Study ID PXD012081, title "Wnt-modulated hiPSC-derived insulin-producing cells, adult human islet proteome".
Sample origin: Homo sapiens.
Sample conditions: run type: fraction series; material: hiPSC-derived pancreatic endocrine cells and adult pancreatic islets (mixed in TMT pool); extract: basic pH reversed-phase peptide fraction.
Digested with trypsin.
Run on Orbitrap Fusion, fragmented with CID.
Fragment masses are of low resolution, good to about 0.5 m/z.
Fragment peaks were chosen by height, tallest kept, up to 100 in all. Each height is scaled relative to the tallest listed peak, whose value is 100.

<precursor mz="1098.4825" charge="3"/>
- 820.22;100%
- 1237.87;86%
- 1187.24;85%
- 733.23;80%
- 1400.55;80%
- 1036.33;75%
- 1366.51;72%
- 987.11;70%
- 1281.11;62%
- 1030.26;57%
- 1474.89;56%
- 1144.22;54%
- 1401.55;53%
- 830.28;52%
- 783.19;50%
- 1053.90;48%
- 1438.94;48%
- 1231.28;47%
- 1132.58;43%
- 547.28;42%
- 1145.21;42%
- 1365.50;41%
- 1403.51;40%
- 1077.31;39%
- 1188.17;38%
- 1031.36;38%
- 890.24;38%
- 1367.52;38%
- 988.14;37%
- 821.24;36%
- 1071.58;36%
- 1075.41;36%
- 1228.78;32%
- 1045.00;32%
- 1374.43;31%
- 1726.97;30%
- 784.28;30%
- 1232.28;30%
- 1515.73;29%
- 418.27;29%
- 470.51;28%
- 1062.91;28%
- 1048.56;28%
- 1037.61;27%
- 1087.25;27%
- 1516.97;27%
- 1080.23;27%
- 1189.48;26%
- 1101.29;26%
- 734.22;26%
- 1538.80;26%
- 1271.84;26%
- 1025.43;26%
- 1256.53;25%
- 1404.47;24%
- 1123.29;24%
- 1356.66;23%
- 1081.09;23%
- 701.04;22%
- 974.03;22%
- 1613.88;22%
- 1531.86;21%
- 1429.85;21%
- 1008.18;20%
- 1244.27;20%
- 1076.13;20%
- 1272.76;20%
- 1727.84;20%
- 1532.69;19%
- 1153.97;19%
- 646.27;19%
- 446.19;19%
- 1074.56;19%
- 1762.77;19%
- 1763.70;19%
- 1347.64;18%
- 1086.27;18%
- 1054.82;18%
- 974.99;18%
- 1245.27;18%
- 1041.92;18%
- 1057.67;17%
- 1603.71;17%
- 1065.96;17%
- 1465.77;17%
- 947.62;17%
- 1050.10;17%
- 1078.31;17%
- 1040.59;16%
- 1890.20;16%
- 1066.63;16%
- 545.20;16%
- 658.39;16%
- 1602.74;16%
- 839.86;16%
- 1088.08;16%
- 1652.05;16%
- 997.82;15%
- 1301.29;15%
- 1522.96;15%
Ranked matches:
1) (tmt)-M(ox)M(ox)C(cam)VGFLSGGVDSC(cam)QGDSGGPLSSVEADGR (99%)
Modifications: a TMT 6/10/11-plex tag on the N-terminus, oxidation on M1, oxidation on M2, carbamidomethylation on C3 and carbamidomethylation on C14; Chemical formula: C129[13C]4H214N37[15N]O51S4; Bond coverage: 19 of 29; Taxon: Homo sapiens; Order not shown by the fragments: M1-V4, G5-F6, L7-S8, G16-D17, P21-L22, A27-R30
Peak identities: y4 418.27, y5 547.28, y6 646.27, y7 733.23, y8 820.22, y10 1030.26, y11 1087.25, y12 1144.22, y13 1231.28, y15 1403.51, y18(2+) 890.24, y19(2+) 947.62, y21(2+) 1025.43, y22(2+) 1053.90, y24(2+) 1153.97, b4 783.19, b6 987.11, b8 1187.24, b9 1244.27, b10 1301.29, b11 1400.55, b12 1515.73, b13 1602.74, b14 1762.77, b18(2+) 1075.41, b20(2+) 1132.58, b22(2+) 1237.87, b23(2+) 1281.11, b25(2+) 1374.43, b26(2+) 1438.94, b20-H2O(2+) 1123.29, y7+i 734.22, b4+i 784.28, y8+i 821.24, b6+i 988.14, y10+i 1031.36, y11+i 1088.08, y12+i 1145.21, b8+i 1188.17, y13+i 1232.28, b9+i 1245.27, b11+i 1401.55, y15+i 1404.47, b13+i 1603.71, b14+i 1763.70